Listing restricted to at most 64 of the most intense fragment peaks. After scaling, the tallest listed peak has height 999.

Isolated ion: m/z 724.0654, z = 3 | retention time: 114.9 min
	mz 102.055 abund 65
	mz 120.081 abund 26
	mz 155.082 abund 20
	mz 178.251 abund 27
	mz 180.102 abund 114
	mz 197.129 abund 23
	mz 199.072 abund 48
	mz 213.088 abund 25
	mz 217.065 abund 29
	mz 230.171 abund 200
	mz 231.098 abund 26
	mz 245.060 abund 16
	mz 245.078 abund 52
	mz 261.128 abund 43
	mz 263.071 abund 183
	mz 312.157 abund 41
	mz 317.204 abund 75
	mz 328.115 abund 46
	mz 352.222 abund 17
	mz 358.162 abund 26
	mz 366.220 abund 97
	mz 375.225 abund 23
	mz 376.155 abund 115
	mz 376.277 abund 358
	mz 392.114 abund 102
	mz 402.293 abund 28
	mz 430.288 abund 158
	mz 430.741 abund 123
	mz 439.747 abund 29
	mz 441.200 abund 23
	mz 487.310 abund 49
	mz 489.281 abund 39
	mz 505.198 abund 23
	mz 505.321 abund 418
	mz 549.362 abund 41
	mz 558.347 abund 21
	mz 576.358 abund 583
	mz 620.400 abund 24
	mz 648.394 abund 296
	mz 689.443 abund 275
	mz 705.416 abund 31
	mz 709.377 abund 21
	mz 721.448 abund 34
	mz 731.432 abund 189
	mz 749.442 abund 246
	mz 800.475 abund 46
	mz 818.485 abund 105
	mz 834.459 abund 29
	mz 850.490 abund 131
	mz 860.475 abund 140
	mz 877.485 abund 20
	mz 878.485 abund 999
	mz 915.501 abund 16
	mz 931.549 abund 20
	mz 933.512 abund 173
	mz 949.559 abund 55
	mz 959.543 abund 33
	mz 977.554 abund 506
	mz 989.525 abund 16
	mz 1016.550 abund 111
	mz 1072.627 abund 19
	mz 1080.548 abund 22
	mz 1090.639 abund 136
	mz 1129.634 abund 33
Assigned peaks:
- y1 +K(+229.16), 376.277
- y2 +E, 505.321
- y3 +A, 576.358
- y4 +L, 689.443
- y5 +E, 818.485
- y6 +D, 933.512
- y7 +M(+15.99), 1080.548
- b1 +(+229.16)-S, 317.204
- b2 +L, 430.288
- b4 +FA, 648.394
- b5 +T, 749.442
- b6 +E, 878.485
- b7 +V, 977.554
- b8 +L, 1090.639
- y2-H2O, 487.310
- y3-H2O, 558.347
- y5-H2O, 800.475
- y6-H2O, 915.501
- y7-CH4SO, 1016.550
- y8-CH4SO, 1129.634
- b5-H2O, 731.432
- b6-H2O, 860.475
- b7-H2O, 959.543
- b8-H2O, 1072.627
- a2, 402.293
- a3, 549.362
- a4, 620.400
- a5, 721.448
- a6, 850.490
- a7, 949.559
- internal TE-H2O, 213.088
- internal TE, 231.098
- internal DE, 245.078
- internal LM(+15.99), 261.128
- internal M(+15.99)D, 263.071
- internal DEL, 358.162
- internal LM(+15.99)D, 376.155
- internal M(+15.99)DE, 392.114
- internal LM(+15.99)DE, 505.198
- E immonium, 102.055
- F immonium, 120.081
- tag ion, 230.171
Best match: (+229.16)-SLFATEVLM(+15.99)DELAEK(+229.16)
How sure: 99%
Calculated mass: 2169.1645 Da
Precursor mass error: +4.6 ppm
Share of listed intensity explained: 88%
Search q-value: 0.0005
Measured neutral mass: 2169.174 Da
Termini: one end was not made by the enzyme

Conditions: The analysed material came from Desulfitobacterium hafniense DCB-2. Experimental condition: strain: DCB-2; material: cells; extract: OFF-Gel peptide fraction; fraction: 01. Enzymatic digestion was performed using trypsin. Instrument: Orbitrap Fusion Lumos (fragmentation by HCD).